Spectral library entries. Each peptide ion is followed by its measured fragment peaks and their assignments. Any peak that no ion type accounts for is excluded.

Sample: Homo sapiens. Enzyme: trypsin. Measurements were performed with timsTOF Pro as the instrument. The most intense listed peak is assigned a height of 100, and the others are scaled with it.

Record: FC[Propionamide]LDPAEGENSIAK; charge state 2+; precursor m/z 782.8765
[294.128,15] = a2+
[322.122,22] = b2+
[403.167,26] = internal C[Propionamide]LD
[435.207,11] = b3+
[508.262,10] = y10++
[550.233,35] = b4+
[718.371,17] = y7+
[847.362,4] = b7+
[847.415,5] = y8+
[918.452,13] = y9+
[1015.502,100] = y10+
[1130.528,46] = y11+
[1243.613,35] = y12+
[1417.664,9] = y13+
[1564.739,37] = p+
Conf.: firm

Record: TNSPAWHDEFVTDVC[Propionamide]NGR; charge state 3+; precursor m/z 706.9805
[216.099,5] = b2+
[346.183,10] = y3+
[400.187,5] = b4+
[511.203,8] = b9-NH3++
[520.231,38] = y4+
[541.261,8] = y9++
[584.743,9] = b10-NH3++
[593.255,12] = b10++
[619.295,32] = y5+
[633.782,6] = b11-H2O++
[731.823,6] = y12++
[734.328,57] = y6+
[835.373,100] = y7+
[934.438,16] = y8+
[1038.429,7] = b9+
[1185.497,11] = b10+
[1186.495,14] = b10+ M+1
[1256.573,25] = a11+
[1267.548,21] = b11-NH3+
[1284.552,17] = b11+
[1325.578,6] = y11+
[1500.641,10] = b13+
[1648.708,10] = y13+
[1816.812,97] = y15+
[1885.836,25] = y16-H2O+
[1903.846,75] = y16+
Conf.: firm